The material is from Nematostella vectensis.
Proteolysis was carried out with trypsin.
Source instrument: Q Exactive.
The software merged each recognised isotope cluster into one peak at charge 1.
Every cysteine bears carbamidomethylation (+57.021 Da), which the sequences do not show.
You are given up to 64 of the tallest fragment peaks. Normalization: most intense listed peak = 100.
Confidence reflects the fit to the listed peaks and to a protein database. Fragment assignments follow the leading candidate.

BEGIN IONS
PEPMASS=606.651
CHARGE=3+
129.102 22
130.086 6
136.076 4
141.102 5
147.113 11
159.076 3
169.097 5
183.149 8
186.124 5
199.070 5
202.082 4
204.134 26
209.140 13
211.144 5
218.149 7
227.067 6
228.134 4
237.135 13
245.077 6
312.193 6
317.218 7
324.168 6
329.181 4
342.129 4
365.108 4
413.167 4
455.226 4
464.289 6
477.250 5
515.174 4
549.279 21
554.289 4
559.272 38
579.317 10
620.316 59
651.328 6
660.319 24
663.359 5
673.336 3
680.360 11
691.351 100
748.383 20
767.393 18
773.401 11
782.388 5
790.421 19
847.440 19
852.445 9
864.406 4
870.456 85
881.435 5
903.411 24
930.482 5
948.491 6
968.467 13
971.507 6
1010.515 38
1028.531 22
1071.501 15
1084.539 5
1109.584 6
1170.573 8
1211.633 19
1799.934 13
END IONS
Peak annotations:
691.351,b8
870.456,y8
620.316,b7
1010.515,y10-H2O
559.272,y5
660.319,y6
129.102,y1-H2O
1028.531,y10
549.279,b6
790.421,b9
847.440,b10
237.135,b2
209.140,a2
773.401,y7
147.113,y1
852.445,y8-H2O
183.149,int PL-CO
218.149,y2
130.086,y1-NH3
227.067,int DE-H2O
1109.584,y11-H2O
245.077,int DE
971.507,y9
948.491,b11
324.168,b3
312.193,int TPL
169.097,int PA
930.482,b11-H2O
211.144,int PL
477.250,y9-H2O²⁺
663.359,a8
141.102,int PA-CO
228.134,int AVG
329.181,y3-H2O
342.129,int PDE
413.167,int PDEA
159.076,int GT
673.336,b8-H2O
Match: HVSPAGAAVGTPLTPDEAK 99%
Modifications: none; Calculated monoisotopic mass: 1816.9319 Da; Cleavages seen: 13 of 18; Organism: Nematostella vectensis; Measured neutral mass: 1816.931 Da; Stretches of unproven order: H1-V2, P4-G6, P15-E17